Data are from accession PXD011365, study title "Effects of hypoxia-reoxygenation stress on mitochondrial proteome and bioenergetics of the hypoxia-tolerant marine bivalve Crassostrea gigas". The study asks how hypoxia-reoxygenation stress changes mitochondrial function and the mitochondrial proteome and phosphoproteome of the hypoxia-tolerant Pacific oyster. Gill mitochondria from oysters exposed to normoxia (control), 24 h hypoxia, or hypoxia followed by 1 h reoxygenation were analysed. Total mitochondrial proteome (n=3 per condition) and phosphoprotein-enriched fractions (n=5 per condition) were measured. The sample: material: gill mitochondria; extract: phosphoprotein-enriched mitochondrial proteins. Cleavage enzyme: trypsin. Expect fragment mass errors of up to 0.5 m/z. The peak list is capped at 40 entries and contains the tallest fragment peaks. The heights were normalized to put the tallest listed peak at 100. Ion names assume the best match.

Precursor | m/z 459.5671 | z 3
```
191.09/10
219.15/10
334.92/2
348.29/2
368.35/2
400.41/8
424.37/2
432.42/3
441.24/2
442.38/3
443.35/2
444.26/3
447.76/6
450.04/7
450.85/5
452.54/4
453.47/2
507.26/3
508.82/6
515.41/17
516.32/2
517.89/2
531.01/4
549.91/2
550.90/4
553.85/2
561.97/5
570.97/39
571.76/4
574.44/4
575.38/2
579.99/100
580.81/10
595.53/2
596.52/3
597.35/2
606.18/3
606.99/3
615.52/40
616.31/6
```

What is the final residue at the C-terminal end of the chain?
Lysine, symbol K.

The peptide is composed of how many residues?
Length: 12 residues.

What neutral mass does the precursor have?
Applying (m/z − 1.00728) × 3 yields 1375.679 Da.

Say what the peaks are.
a2 at 191.09 | b2 at 219.15 | y7++ at 400.41 | y4 at 432.42 | y9++ at 515.41 | y10++ at 579.99 | y11++ at 615.52

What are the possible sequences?
FAETEMHVLTAK (almost certain)

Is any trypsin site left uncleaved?
Zero.

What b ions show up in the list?
b2.

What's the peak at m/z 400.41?
You are looking at y7++ at m/z 400.41, which corresponds to the last 7 residues (MHVLTAK), charge 2+.

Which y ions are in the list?
y4, y7, y9, y10 and y11.